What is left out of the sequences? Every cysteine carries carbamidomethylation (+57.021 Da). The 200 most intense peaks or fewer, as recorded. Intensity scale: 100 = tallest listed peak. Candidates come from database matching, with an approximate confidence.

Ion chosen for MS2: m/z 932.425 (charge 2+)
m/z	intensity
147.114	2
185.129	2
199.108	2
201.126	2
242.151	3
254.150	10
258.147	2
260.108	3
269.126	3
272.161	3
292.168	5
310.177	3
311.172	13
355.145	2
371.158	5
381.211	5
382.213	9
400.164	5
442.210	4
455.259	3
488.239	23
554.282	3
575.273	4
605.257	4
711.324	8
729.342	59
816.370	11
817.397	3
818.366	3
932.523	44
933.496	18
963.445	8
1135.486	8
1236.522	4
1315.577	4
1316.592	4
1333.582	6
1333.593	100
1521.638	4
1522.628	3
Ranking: {"ASIAGMPTGDFSPGSPDEK": "very high"}
Chemical formula: C79H122N20O30S
Matched intensity: 69%
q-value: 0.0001
Precursor neutral mass: 1862.835 Da
Order not shown by the fragments: A1-I3, G5-M6, G9-D10, P13-G14, P16-E18
Peak identities: 147.11 (y1); 185.13 (int(IA)); 199.11 (int(PT)); 242.15 (int(IAG)); 254.15 (b3-H2O); 258.15 (y2-H2O); 260.11 (int(AGM)); 272.16 (b3); 371.16 (int(PTGD)); 382.21 (b5-H2O); 488.24 (y4); 575.27 (y5); 605.26 (int(PTGDFS)); 711.32 (y7-H2O); 729.34 (y7); 816.37 (y8); 963.45 (y9); 1135.49 (y11); 1236.52 (y12); 1315.58 (y13-H2O); 1333.59 (y13); 1521.64 (y15); 1522.63 (y15 iso1)

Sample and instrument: The study covers Spodoptera frugiperda and Trichoplusia ni. Conditions of this sample: strain: High Five; material: cells; extract: tryptic peptides, high pH reversed-phase prefractionated; method: MaxQuant Andromeda peak list, HCD FTMS. The protein sample was treated with trypsin for digestion. Charge deconvolution was applied to those fragments whose charge was readable.